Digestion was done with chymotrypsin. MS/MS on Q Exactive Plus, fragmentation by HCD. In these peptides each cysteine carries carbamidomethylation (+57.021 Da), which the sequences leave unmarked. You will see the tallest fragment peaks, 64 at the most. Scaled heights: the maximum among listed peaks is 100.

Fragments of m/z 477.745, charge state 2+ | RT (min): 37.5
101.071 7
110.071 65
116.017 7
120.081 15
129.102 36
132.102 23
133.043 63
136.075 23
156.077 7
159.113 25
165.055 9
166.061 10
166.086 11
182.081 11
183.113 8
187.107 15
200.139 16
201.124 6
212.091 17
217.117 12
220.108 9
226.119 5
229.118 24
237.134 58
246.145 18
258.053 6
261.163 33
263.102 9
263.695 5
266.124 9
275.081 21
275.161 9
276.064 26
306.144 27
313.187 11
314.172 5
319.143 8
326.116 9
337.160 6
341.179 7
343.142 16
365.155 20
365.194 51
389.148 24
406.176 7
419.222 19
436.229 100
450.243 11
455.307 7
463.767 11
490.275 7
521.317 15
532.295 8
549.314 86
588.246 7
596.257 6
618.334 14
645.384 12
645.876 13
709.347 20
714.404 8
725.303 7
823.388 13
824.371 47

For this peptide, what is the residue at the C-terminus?
It is leucine or isoleucine (L/I).

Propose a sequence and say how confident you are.
- VHQAICNL (0.99)

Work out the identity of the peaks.
132.10 y(1), 246.15 y(2), 406.18 y(3), 237.13 b(2), 365.19 b(3), 436.23 b(4), 549.31 b(5), 275.16 b(5)²⁺, 709.35 b(6), 823.39 b(7), 229.12 y(2)-NH3, 389.15 y(3)-NH3, 521.32 a(5), 266.12 internal-HQ, 275.08 internal-CN, 313.19 internal-QAI, 337.16 internal-HQA, 450.24 internal-HQAI, 101.07 imm(Q), 110.07 imm(H), 133.04 imm(C(cam))

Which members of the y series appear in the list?
y1, y2 and y3.

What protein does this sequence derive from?
Ankyrin-2 (ANK2, Q01484), residues 1441 to 1448.

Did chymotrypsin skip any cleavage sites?
Missed sites: 0.

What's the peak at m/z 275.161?
m/z 275.161 is labelled b(5)²⁺, which refers to the first 5 residues (VHQAI), charge 2+.